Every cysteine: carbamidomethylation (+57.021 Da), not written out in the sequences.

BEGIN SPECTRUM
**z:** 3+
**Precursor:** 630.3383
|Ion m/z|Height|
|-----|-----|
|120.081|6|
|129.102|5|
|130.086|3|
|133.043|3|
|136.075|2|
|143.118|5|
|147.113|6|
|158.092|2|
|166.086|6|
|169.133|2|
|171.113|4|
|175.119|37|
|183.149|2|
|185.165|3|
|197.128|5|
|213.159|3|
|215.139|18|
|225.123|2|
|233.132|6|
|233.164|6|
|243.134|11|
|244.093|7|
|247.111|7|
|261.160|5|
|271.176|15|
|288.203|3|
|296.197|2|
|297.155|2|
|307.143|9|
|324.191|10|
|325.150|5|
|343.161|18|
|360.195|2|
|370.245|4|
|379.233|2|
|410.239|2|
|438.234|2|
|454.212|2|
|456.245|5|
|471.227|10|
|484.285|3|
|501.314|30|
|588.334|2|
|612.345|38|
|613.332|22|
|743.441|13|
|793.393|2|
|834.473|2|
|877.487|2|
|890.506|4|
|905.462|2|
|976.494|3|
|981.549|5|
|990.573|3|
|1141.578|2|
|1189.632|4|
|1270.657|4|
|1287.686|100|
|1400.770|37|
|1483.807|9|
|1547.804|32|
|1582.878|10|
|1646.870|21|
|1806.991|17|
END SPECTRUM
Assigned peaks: 147.11 y1 +K, 307.14 y2 +C, 454.21 y3 +F, 793.39 y6 +PEL, 1287.69 y10, 1400.77 y11 +L, 1547.80 y12 +M(+15.99), 1646.87 y13 +V, 243.13 b2 +EL, 1582.88 b13, 129.10 y1-H2O, 130.09 y1-NH3, 1270.66 y10-NH3, 1483.81 y12-CH4SO, 225.12 b2-H2O, 324.19 b3-H2O, 471.23 b4-H2O, 588.33 b10-H2O^2+, 215.14 a2, 185.17 int LV-CO, 213.16 int LV, 233.16 int LF-CO, 247.11 int VM(+15.99), 261.16 int LF, 360.20 int LVM(+15.99), 120.08 immonium F, 133.04 immonium C(cam)
Suggested sequence: ELVM(+15.99)LPLQRPELFCK
ID confidence: 99%
Modifications: oxidation on M4
Precursor mass error: -1.1 ppm
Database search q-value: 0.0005
Stretches of unproven order: E1-L2, P6-R9, P10-L12

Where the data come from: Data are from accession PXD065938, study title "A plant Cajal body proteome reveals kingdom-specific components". The sample under study is from Nicotiana benthamiana. Formaldehyde-fixed leaves; FANS then FAPS of CoilinA-GFP particles, ultracentrifugation; or TurboID biotin labelling with streptavidin enrichment. SDS-PAGE in-gel digestion, C18 StageTips; nanoLC-MS/MS on Exploris 480 (top20 HCD) or Q Exactive HF (top7). Peptides were produced with trypsin as the protease. The software merged each recognised isotope cluster into one peak at charge 1.